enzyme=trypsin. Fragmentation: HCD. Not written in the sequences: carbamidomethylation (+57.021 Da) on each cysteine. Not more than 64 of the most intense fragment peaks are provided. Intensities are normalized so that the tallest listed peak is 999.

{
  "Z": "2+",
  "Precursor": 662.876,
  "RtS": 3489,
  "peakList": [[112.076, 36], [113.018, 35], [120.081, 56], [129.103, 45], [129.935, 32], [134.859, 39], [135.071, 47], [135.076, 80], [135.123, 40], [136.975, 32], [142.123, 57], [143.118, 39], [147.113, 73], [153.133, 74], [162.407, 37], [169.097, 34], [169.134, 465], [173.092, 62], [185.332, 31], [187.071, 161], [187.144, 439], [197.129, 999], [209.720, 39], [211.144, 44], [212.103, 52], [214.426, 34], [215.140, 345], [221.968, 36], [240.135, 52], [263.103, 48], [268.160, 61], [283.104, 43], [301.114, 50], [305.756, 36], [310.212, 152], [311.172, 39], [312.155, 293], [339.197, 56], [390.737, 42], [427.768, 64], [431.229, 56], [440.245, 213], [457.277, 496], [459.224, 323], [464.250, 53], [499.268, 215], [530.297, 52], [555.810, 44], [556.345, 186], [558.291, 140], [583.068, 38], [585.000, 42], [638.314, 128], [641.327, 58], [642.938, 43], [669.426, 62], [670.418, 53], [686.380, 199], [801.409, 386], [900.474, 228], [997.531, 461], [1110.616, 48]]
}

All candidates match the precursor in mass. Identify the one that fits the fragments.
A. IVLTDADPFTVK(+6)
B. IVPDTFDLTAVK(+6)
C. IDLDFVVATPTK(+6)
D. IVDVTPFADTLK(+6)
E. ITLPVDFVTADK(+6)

Answer: E
The b and y ion matches total 1 for A, 2 for B, 1 for C, 1 for D and 12 for E.

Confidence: secure
What each peak is:
ion	m/z
y1+	153.133
y2+	268.160
y3+	339.197
y4+	440.245
y6+	686.380
y7+	801.409
y8+	900.474
y9+	997.531
y9++	499.268
y10+	1110.616
y10++	555.810
b2+	215.140
y1-H2O+	135.123
b2-H2O+	197.129
b3-H2O+	310.212
a2+	187.144
internal TA	173.092
internal AD	187.071
internal LP	211.144
internal DF	263.103
internal PVD	312.155
internal PVDF	459.224
internal PVDFV	558.291
imm F	120.081